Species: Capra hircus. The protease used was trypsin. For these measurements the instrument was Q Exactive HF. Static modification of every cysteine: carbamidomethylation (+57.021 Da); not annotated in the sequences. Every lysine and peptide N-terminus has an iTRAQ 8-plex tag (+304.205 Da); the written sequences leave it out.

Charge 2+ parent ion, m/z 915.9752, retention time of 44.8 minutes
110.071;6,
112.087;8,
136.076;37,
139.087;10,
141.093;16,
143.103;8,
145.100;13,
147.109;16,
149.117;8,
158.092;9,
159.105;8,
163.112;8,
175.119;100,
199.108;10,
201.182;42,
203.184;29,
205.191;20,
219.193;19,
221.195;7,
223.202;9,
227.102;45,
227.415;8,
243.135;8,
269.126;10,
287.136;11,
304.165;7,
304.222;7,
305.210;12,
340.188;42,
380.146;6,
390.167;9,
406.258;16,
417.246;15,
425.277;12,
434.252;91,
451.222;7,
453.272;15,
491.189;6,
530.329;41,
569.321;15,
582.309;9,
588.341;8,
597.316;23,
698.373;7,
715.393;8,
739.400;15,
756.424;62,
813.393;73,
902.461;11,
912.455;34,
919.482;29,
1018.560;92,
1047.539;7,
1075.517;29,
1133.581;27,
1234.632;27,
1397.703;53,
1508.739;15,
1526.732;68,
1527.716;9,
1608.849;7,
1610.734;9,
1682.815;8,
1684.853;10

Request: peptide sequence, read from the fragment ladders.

Precursor at m/z 915.9752 and 2+, hence neutral mass 1829.936 Da.

With water plus a proton (19.018) as the starting point, the y ladder from the C-terminus reads:
y1 175.119: +156.101 = R
y2 304.165: +129.046 = E
y3 417.246: +113.081 = L/I
y4 530.329: +113.083 = L/I
y6 756.424: +226.095 = possibly E + P (order not shown)
y7 919.482: +163.058 = Y
y8 1018.560: +99.078 = V
y9 1133.581: +115.021 = D
y10 1234.632: +101.051 = T
y11 1397.703: +163.071 = Y
From the last y ion up to MH+: 433.24 = E with the terminal +304.21

b series | from N-terminus | start H+ (1.007):
b1 434.252: +433.245 = E with the terminal +304.21
b2 597.316: +163.064 = Y
b3 698.373: +101.057 = T
b4 813.393: +115.020 = D
b5 912.455: +99.062 = V
b6 1075.517: +163.062 = Y

Combined: EYTDVY{226.095}LLER. These steps give only the mass of each gap. L stands for leucine or isoleucine, which have the same mass.

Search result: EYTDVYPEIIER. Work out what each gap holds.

Gap 226.095 -> PE (226.095)
Its calculated mass is 1829.935 Da, and the precursor gives 1829.936.

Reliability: 0.99
Ions assigned: 112.087: immonium R-NH3, 136.076: immonium Y, 158.092: y1-NH3, 175.119: y1, 199.108: int PE-CO, 227.102: int PE, 243.135: int EI, 287.136: y2-NH3, 304.165: y2, 305.210: intact tag, 340.188: int PEI, 380.146: int YTD, 390.167: int YPE, 406.258: a1, 417.246: y3, 434.252: b1, 453.272: int PEII, 530.329: y4, 569.321: a2, 582.309: int PEIIE, 597.316: b2, 698.373: b3, 739.400: y6-NH3, 756.424: y6, 813.393: b4, 902.461: y7-NH3, 912.455: b5, 919.482: y7, 1018.560: y8, 1075.517: b6, 1133.581: y9, 1234.632: y10, 1397.703: y11